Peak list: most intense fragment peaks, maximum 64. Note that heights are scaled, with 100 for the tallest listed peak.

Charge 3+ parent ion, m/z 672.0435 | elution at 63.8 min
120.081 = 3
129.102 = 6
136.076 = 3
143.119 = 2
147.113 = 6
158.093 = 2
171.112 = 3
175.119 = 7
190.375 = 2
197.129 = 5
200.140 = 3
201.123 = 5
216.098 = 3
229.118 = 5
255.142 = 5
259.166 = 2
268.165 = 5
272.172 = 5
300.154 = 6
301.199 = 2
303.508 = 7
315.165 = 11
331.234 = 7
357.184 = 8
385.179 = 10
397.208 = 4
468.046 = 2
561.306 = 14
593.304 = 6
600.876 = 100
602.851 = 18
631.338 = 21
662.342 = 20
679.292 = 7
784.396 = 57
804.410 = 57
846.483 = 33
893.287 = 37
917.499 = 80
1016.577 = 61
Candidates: {"VGNKGGEAALTAVETATLLAK": "90%"}
Molecular formula: C87H152N24O30
Theoretical neutral mass: 2013.1106 Da
Mass error: -1.0 ppm
Matched intensity: 20%
Bonds covered: 5 of 20
Source protein: 6,7-dimethyl-8-ribityllumazine synthase (CHLRE_02g088850v5, A8I8Z1)
Protein's organism: Chlamydomonas reinhardtii
Observed mass: 2013.109 Da
Residues the ladder does not order: V1-A8, L10-V13, E14-L18, L19-A20
Assignments:
147.11,y1
331.23,y3
846.48,y8
357.18,b8 2+
784.40,b9
200.14,y2-H2O
201.12,y2-NH3
129.10,a2

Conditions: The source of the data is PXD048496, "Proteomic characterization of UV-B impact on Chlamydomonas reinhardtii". In terms of species, the sample is from Chlamydomonas reinhardtii. Sample details: material: cells, membrane-enriched pellet; treatment: UV-B; time: 16 h; medium: High Salt Medium. Protease used: trypsin. Spectra were acquired on Q Exactive HF.